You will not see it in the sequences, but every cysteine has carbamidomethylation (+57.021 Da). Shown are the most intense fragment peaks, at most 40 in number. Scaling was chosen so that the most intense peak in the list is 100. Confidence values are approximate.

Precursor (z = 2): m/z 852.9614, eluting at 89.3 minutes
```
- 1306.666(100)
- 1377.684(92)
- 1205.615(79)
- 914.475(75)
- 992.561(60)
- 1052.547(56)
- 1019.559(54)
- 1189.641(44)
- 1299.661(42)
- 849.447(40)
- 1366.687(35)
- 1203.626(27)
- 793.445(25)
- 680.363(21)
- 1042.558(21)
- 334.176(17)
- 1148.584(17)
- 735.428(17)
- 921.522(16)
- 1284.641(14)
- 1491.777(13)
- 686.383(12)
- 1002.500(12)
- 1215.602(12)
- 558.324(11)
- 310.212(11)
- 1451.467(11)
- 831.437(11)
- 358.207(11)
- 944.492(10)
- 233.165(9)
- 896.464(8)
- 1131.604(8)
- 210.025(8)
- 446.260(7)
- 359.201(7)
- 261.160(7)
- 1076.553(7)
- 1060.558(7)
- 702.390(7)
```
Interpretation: ITLATGEGLYQSINPK
Estimated confidence: 99%
PTMs: none
Monoisotopic mass: 1703.9094 Da
Share of listed intensity explained: 44%
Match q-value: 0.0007
From protein: Rieske domain-containing protein (RFESD, Q8TAC1)
Protein's organism: Homo sapiens
Observed mass: 1703.908 Da
Stretches of unproven order: I1-L3, G8-L9, S12-I13, N14-K16
Fragment assignments:
310.212  b3-H2O
334.176  GLY internal
358.207  y3
558.324  y5
686.383  b7
831.437  y7-H2O
849.447  y7
1019.559  b10
1148.584  y10
1205.615  y11
1306.666  y12
1377.684  y13

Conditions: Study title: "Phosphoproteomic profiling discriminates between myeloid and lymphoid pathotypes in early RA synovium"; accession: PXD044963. The sample was prepared from Homo sapiens. The sample: material: synovial tissue biopsy; clinical group: rheumatoid arthritis, myeloid pathotype; treatment: none (treatment-naive); extract: total proteome. Proteins were digested with trypsin. Data were collected on Q Exactive.